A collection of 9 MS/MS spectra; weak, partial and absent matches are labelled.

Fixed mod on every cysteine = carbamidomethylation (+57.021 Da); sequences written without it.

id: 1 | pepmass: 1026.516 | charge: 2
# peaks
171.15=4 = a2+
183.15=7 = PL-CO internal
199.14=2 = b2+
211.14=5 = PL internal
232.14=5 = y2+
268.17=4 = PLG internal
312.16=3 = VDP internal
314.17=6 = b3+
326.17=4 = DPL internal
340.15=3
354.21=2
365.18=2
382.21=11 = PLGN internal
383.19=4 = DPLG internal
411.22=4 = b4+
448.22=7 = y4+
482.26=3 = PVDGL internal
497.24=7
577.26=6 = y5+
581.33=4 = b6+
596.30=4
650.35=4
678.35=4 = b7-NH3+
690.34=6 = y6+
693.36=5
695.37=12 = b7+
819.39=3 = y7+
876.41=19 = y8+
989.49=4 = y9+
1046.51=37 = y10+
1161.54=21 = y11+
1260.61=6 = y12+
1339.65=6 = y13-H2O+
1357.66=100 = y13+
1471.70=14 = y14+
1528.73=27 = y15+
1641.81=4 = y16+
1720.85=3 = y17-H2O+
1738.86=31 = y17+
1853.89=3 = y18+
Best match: VVDPLGNPVDGLGEIESEGR 99%
Chemical formula: C87H142N24O33; Organism: Streptomyces rimosus

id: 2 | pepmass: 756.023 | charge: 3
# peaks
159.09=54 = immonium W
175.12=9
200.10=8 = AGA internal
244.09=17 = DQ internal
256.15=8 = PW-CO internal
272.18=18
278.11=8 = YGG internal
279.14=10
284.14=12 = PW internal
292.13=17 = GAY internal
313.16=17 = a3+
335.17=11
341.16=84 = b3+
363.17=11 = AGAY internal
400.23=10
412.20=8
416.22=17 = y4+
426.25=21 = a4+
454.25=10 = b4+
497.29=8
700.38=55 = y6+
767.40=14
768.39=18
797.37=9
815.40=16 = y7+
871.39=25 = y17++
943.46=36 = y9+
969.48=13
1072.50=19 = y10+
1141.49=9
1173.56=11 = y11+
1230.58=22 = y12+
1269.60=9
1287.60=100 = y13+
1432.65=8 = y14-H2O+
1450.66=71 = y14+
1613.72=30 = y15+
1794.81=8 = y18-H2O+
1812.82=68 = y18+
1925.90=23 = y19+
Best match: GPWIAGAYYGGTEGADQRPGDK 99%
Chemical formula: C100H144N28O33; Organism: Streptomyces rimosus

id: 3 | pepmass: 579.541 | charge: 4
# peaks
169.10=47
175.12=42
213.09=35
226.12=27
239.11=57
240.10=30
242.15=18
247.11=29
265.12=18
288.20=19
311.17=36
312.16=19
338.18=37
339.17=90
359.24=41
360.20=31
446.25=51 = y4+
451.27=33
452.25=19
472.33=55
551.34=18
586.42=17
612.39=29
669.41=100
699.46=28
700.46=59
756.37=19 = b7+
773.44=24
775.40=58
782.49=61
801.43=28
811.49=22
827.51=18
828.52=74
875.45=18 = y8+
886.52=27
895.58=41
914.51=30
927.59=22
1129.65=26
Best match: ATSRPQDVIGMHFFNPAPAMK 60%

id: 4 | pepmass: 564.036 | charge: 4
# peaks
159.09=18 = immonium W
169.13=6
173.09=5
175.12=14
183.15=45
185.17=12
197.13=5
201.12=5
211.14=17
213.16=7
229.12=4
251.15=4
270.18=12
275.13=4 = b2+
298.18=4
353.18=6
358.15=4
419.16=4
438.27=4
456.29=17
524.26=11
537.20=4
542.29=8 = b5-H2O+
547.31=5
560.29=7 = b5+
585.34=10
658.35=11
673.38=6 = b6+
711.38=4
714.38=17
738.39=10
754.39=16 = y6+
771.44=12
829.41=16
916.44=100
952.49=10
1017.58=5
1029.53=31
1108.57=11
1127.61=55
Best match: HHVSVLWSDYFKPPHFEK 60%

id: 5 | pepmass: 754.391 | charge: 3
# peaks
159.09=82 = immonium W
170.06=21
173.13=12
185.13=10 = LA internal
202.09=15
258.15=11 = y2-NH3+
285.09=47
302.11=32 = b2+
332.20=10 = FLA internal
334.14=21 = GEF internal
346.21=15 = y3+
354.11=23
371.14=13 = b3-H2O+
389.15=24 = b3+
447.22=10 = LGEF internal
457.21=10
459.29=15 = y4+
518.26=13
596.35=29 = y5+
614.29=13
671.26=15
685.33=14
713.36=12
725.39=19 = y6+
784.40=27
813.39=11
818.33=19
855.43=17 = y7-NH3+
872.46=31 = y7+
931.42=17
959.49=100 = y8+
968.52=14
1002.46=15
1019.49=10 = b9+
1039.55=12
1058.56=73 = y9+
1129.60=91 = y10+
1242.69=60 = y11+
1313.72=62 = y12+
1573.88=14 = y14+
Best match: WDSLGEFLALAVSFEHLAQK 99%
Chemical formula: C106H157N25O30; Organism: Streptomyces rimosus

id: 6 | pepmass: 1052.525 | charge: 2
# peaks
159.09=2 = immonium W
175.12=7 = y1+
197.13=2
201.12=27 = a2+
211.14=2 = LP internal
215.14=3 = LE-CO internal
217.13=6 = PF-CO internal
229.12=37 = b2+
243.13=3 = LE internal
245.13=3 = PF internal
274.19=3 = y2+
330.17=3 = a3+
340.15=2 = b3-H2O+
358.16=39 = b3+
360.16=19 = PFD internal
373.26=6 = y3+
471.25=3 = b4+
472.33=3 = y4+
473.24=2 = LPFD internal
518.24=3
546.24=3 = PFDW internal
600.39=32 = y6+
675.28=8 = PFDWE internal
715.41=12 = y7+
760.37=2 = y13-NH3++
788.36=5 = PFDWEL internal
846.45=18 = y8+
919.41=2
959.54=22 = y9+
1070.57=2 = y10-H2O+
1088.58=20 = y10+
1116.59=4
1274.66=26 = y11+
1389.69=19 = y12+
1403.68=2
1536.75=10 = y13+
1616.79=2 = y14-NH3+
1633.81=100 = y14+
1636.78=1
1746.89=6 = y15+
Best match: DLELPFDWELMDGAVVVR 99%
Chemical formula: C96H146N22O29S; Organism: Streptomyces rimosus

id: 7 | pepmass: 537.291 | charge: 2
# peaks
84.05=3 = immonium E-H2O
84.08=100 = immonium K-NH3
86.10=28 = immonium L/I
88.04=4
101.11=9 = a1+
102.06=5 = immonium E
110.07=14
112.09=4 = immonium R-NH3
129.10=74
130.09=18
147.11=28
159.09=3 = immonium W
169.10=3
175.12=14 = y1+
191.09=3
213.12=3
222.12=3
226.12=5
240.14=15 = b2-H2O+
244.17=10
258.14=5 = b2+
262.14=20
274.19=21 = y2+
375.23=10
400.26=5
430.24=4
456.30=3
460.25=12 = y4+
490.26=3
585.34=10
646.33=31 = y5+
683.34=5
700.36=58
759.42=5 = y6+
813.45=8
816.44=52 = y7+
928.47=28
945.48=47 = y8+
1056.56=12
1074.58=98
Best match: KEGIWGEVR 99%
Chemical formula: C48H76N14O14; Organism: Streptomyces rimosus

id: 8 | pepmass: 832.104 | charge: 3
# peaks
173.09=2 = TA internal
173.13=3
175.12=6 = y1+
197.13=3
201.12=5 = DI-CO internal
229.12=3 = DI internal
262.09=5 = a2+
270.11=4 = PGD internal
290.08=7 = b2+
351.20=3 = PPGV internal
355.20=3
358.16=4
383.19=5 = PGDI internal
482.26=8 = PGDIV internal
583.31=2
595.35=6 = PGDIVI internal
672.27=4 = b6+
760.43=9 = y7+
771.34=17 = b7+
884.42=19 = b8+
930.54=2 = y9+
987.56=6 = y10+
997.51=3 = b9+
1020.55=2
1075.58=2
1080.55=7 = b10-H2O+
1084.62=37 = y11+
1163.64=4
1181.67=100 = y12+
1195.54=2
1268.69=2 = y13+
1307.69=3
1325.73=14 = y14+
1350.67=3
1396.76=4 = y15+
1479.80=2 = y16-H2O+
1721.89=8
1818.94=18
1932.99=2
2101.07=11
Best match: CEPGDIVIITAGSPPGVAGTTNLVR 99%
Chemical formula: C107H180N30O36S; Organism: Streptomyces rimosus

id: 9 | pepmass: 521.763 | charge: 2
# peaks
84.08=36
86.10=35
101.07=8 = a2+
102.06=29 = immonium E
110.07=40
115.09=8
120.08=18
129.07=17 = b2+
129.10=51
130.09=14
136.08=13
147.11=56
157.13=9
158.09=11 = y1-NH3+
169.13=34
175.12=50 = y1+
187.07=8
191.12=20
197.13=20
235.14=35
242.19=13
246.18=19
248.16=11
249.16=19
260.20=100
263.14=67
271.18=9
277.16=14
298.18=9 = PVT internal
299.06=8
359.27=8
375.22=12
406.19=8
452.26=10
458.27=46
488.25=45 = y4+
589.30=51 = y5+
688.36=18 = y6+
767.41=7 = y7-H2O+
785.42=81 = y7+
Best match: AGEPVTPSER 99%
Chemical formula: C43H71N13O17; Organism: Streptomyces rimosus

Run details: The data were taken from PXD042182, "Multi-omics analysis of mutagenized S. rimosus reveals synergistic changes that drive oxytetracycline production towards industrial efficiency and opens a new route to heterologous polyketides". organism=Streptomyces rimosus subsp. rimosus. The protease here was trypsin. The mass spectrometer used for acquisition was Q Exactive HF. Where isotope peaks gave a fragment's charge, it was converted to its singly charged m/z.